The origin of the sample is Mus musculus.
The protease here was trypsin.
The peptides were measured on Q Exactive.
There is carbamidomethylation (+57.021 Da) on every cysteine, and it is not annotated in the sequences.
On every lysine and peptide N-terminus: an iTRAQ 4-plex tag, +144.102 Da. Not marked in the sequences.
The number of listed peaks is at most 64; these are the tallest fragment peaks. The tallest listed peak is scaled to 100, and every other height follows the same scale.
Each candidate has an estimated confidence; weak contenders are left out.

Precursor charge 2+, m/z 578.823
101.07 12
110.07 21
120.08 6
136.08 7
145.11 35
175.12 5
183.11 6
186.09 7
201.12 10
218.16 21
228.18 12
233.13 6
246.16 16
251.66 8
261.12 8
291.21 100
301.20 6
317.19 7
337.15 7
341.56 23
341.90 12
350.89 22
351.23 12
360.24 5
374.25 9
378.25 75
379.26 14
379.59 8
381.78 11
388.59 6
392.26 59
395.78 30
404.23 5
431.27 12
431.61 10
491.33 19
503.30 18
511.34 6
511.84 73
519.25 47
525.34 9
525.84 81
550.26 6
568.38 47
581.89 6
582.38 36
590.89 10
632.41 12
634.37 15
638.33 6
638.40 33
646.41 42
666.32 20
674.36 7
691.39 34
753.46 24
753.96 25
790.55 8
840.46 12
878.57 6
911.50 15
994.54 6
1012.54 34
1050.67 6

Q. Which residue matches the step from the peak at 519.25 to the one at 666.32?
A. The residue matching the gap of 147.07 is phenylalanine (F), residue mass 147.07.

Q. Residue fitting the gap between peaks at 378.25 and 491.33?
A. The gap is 113.08, which matches leucine or isoleucine (L/I), residue mass 113.08.

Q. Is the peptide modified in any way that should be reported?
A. No modification to report.

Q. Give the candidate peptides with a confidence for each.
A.
#1 TASDFISK: 0.99

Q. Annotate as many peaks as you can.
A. y1 at 291.21, y2 at 378.25, y3 at 491.33, y4 at 638.40, y6 at 840.46, y7 at 911.50, b1 at 246.16, b2 at 317.19, b3 at 404.23, b4 at 519.25, b5 at 666.32, y2-H2O at 360.24, a1 at 218.16, a5 at 638.33, imm. F at 120.08, whole tag at 145.11

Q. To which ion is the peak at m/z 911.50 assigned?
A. What appears at m/z 911.50 is y7, namely the last 7 residues (ASDFISK), charge 1+.

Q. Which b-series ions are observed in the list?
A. b1, b2, b3, b4 and b5.